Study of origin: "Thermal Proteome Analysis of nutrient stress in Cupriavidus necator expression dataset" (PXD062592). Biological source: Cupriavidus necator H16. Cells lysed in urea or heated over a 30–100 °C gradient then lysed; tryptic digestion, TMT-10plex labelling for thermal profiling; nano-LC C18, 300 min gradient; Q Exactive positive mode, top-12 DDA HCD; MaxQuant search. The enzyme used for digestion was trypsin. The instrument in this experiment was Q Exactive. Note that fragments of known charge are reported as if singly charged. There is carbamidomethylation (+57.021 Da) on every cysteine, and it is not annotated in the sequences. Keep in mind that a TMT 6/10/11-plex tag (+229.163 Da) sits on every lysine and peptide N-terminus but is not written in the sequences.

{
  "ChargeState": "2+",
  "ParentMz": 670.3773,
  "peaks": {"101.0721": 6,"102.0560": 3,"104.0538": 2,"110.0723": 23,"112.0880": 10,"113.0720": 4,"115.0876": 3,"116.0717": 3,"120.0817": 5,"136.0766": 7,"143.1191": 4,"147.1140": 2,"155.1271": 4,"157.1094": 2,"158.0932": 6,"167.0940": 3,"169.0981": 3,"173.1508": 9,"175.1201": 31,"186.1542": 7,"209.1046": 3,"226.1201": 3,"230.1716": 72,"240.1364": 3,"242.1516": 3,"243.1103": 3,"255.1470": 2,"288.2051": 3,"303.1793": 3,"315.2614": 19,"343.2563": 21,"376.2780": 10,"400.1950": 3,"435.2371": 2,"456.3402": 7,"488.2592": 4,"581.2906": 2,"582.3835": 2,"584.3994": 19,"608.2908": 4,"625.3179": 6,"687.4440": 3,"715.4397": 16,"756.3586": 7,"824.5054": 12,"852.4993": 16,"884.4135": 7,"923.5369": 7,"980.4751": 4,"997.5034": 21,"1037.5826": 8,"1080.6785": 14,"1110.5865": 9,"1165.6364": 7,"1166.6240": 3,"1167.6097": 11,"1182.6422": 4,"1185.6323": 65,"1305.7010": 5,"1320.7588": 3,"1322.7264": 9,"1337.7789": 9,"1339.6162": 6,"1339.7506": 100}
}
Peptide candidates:
1. ILQMHANQR: 0.99
Modified residues: only the fixed ones
Formula: C54[13C]4H99N18[15N]O15S
Precursor error: +0.5 ppm
Share of listed intensity explained: 66%
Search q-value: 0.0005
Protein: Elongation factor G (fusA, Q0K611)
Neutral mass: 1338.740 Da
Matched peaks: {"imm. Q": 101.0721, "imm. M": 104.0538, "imm. H": 110.0723, "imm. R-NH3": 112.0880, "y1-H2O": 157.1094, "y1-NH3": 158.0932, "y1": 175.1201, "whole tag": 230.1716, "y2": 303.1793, "a1": 315.2614, "b1": 343.2563, "y3-NH3": 400.1950, "b2": 456.3402, "y4": 488.2592, "b3": 584.3994, "y5-NH3": 608.2908, "y5": 625.3179, "a4": 687.4440, "b4": 715.4397, "y6": 756.3586, "a5": 824.5054, "b5": 852.4993, "y7": 884.4135, "b6": 923.5369, "y8-NH3": 980.4751, "y8": 997.5034, "b7": 1037.5826, "b8": 1165.6364, "precursor": 1339.7506}